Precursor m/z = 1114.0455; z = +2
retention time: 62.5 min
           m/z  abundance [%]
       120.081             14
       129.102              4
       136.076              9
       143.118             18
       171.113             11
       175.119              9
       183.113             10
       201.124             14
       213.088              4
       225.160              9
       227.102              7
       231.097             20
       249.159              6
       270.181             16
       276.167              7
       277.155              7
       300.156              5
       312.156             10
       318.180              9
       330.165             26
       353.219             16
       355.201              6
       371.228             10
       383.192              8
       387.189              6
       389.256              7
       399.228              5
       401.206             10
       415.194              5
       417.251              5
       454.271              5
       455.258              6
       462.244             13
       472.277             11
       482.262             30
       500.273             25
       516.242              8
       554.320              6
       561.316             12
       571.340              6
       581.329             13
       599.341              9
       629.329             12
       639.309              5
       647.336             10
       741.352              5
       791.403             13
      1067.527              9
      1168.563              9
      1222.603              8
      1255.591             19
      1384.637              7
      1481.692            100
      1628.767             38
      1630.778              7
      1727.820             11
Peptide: GLVTEVFPESTFETEVWTR
Probability: 0.99
Modifications: none
Theoretical neutral mass: 2226.0845 Da
Share of listed intensity explained: 77%
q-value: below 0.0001
Measured neutral mass: 2226.076 Da
Order taken from the database: G1-L2, F12-E13, T14-E15
Peak identities: 1481.692 = y12, 1628.767 = y13, 482.262 = b5-H2O, 330.165 = int(VTE), 500.273 = b5, 231.097 = int(TE), 1255.591 = y10, 143.118 = a2, 270.181 = b3, 353.219 = b4-H2O, 201.124 = int(VT), 120.081 = imm(F), 791.403 = y6, 581.329 = b6-H2O, 462.244 = y3, 561.316 = y4, 472.277 = a5, 171.113 = b2, 1727.820 = y14, 312.156 = int(VTE-H2O), 371.228 = b4, 183.113 = int(VT-H2O), 175.119 = y1, 599.341 = b6, 1168.563 = y9, 1067.527 = y8, 516.242 = int(TEVW), 227.102 = int(PE), 276.167 = y2, 1384.637 = y11, 741.352 = y12^2, 415.194 = int(EVW), 213.088 = int(TE-H2O)

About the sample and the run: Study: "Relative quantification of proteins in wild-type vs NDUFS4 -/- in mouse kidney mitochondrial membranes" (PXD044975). This one is from Mus musculus. Sample details: material: kidney mitochondrial membranes; genotype: wild type; health: healthy; time: age 4-5 weeks. Proteolytic enzyme: trypsin. Acquisition details: instrument Q Exactive HF, fragmentation HCD.